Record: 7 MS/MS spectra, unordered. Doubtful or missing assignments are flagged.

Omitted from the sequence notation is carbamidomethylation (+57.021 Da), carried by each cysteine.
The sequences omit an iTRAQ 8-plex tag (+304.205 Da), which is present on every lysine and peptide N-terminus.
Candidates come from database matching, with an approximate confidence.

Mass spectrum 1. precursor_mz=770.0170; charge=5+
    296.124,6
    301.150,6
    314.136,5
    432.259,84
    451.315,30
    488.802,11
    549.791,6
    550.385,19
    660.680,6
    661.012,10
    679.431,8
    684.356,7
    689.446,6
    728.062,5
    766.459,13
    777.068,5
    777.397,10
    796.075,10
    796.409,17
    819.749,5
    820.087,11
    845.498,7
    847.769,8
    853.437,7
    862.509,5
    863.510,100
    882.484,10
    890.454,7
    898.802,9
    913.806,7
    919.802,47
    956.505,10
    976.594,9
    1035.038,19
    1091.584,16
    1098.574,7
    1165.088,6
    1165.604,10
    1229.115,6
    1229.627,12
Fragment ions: 451.32 y1 | 550.39 y2 | 679.43 y3 | 766.46 y4 | 863.51 y5 | 432.26 y5++ | 976.59 y6 | 488.80 y6++ | 689.45 b4 | 1098.57 b7 | 882.48 b13++ | 1165.09 b18++ | 1229.12 b20++ | 845.50 y5-H2O | 296.12 int PSE-H2O | 301.15 int ATQ | 314.14 int PSE | 1229.63 b20++ iso1
Peptide matches: {"ALTVFDM(ox)LPDRLAMSALM(diox)GATQALLPSEVK": "20%", "ALTVFDM(ox)LPDRLAM(diox)SALMGATQALLPSEVK": "15%"}
The site of the modification is ambiguous.

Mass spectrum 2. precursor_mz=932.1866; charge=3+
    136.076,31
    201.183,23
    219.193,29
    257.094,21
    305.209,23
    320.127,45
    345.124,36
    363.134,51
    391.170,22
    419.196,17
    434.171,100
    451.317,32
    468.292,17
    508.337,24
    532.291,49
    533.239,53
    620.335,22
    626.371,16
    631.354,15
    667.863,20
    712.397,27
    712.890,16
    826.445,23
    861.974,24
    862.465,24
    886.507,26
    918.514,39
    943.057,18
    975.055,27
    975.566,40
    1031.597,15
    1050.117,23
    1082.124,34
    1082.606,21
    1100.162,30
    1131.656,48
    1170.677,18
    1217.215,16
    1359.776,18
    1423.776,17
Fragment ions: 451.32 y1 | 508.34 y2 | 620.34 b2 | 1170.68 b8 | 136.08 imm Y | 305.21 intact tag
Peptide matches: {"WEPLAVGLYVATEALTQHGK selected as M+3": "50%", "WEPLAVGLYVATEALTQ(deam)HGK selected as M+2": "15%"}
Either deamidation, or the instrument picked a heavier isotope.

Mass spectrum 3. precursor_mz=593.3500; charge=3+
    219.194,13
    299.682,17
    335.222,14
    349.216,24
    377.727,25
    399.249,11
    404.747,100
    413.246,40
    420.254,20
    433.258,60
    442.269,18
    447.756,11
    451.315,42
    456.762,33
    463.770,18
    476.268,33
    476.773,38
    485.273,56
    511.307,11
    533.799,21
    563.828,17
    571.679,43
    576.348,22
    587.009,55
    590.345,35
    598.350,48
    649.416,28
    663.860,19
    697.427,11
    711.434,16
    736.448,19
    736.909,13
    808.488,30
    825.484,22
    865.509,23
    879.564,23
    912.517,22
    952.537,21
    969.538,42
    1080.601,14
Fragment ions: 451.32 y1 | 711.43 y3 | 808.49 y4 | 404.75 y4++ | 865.51 y5 | 433.26 y5++ | 952.54 y6 | 476.77 y6++ | 1080.60 y8 | 442.27 b1 | 299.68 b3++ | 697.43 b4 | 349.22 b4++ | 377.73 b5++ | 825.48 b6 | 413.25 b6++ | 912.52 b7 | 456.76 b7++ | 969.54 b8 | 485.27 b8++ | 533.80 b9++ | 590.35 b10++ | 663.86 b11++ | 447.76 b7-H2O++ | 476.27 b8-H2O++ | 571.68 p-CH4SO+++ | 587.01 p-H2O+++
Peptide matches: {"HVGVGASGPLM(ox)K selected as M+1": "99%"}
Modified residues: oxidation on M11 | Monoisotopic mass: 1776.0177 Da | Explained intensity: 77% | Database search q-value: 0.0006

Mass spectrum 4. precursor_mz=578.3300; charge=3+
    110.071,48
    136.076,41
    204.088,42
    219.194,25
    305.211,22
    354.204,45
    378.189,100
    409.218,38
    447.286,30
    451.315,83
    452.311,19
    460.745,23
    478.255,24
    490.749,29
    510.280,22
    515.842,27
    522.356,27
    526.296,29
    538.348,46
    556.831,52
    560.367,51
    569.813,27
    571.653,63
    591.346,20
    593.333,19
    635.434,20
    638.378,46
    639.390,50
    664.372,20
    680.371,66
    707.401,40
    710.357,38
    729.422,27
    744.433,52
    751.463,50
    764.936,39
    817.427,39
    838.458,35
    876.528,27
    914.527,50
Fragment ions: 593.33 y5 | 680.37 y6 | 817.43 y7 | 409.22 y7++ | 490.75 y8++ | 638.38 b3 | 751.46 b4 | 914.53 b5 | 526.30 b6++ | 569.81 b7++ | 571.65 p-H2O+++ | 110.07 imm H | 136.08 imm Y | 305.21 intact tag
Peptide matches: {"YGLIYHSTFIGR selected as M+2": "60%"}

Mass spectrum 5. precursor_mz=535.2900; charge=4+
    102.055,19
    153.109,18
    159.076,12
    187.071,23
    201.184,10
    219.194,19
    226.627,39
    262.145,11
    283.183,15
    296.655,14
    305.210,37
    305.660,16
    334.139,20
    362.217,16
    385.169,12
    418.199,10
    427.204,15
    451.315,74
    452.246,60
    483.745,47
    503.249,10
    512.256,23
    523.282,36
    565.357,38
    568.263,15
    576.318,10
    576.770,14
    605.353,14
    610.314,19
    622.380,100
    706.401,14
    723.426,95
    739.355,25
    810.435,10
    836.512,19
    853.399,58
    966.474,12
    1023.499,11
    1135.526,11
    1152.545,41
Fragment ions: 451.32 y1 | 565.36 y2 | 283.18 y2++ | 622.38 y3 | 723.43 y4 | 362.22 y4++ | 836.51 y5 | 452.25 b1 | 523.28 b2 | 610.31 b3 | 739.36 b4 | 853.40 b5 | 966.47 b6 | 1023.50 b7 | 1152.55 b8 | 605.35 y3-NH3 | 706.40 y4-NH3 | 576.32 y8-H2O++ | 1135.53 b8-NH3 | 159.08 int AS | 187.07 int GE | 334.14 int GEF | 102.06 imm E | 305.21 intact tag
Peptide matches: {"M(ox)ASENLGEFLTGNK selected as M+3": "99%"}
Modified residues: oxidation on M1 | Monoisotopic mass: 2134.1190 Da | Explained intensity: 74% | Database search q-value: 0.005

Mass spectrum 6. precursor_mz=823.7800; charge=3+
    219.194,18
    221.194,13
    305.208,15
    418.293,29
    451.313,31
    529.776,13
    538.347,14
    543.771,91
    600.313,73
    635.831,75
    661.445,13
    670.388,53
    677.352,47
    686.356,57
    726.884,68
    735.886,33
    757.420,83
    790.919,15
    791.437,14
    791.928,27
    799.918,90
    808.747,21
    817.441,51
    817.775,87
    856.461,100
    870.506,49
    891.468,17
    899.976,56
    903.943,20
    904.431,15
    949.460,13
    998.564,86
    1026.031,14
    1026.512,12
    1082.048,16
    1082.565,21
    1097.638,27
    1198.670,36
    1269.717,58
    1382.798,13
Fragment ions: 670.39 y6 | 757.42 y7 | 870.51 y8 | 998.56 y9 | 1097.64 y10 | 1198.67 y11 | 1269.72 y12 | 1382.80 y13 | 1026.03 y19++ | 418.29 b1 | 543.77 b7++ | 600.31 b8++ | 635.83 b9++ | 686.36 b10++ | 735.89 b11++ | 799.92 b12++ | 856.46 b13++ | 899.98 b14++ | 677.35 b10-H2O++ | 726.88 b11-H2O++ | 790.92 b12-H2O++ | 891.47 b14-NH3++ | 1082.57 b18-NH3++ | 817.44 p-H2O+++ | 817.78 p-NH3+++
Peptide matches: {"IEGEESHIATVQLSPGEVLR selected as M+1": "99%"}
Modified residues: only the fixed ones | Monoisotopic mass: 2467.3225 Da | Explained intensity: 84% | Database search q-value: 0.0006

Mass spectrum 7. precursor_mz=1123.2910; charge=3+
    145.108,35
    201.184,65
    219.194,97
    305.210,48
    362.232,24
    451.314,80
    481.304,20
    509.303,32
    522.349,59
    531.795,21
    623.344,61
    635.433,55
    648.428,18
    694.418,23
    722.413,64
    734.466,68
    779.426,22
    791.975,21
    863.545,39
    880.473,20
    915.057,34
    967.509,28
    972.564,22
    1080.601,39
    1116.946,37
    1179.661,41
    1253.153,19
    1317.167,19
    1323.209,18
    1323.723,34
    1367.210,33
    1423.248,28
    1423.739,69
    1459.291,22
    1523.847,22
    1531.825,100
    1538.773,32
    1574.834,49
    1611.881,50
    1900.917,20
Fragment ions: 451.31 y1 | 522.35 y2 | 635.43 y3 | 863.55 y5 | 648.43 y6++ | 734.47 y8++ | 791.98 y9++ | 915.06 y11++ | 972.56 y12++ | 1323.21 y19++ | 362.23 b1 | 509.30 b2 | 623.34 b3 | 722.41 b4 | 779.43 b5 | 880.47 b6 | 967.51 b7 | 1080.60 b8 | 1179.66 b9 | 1423.74 b11 | 1538.77 b12 | 1317.17 b19++ | 1423.25 b21++ | 481.30 a2 | 694.42 a4 | 1116.95 p-H2O+++ | 305.21 intact tag
Peptide matches: {"GFNVGTSLVEDDFVDTAKEVLAK selected as M+1": "99%"}
Modified residues: only the fixed ones | Monoisotopic mass: 3365.8487 Da | Explained intensity: 64% | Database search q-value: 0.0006

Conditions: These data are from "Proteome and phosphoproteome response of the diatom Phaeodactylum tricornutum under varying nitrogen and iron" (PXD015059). The sample was taken from Phaeodactylum tricornutum. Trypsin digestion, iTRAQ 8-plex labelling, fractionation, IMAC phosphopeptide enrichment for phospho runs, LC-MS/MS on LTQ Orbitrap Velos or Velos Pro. Protease for the digest: trypsin. Instrument | LTQ Orbitrap Velos.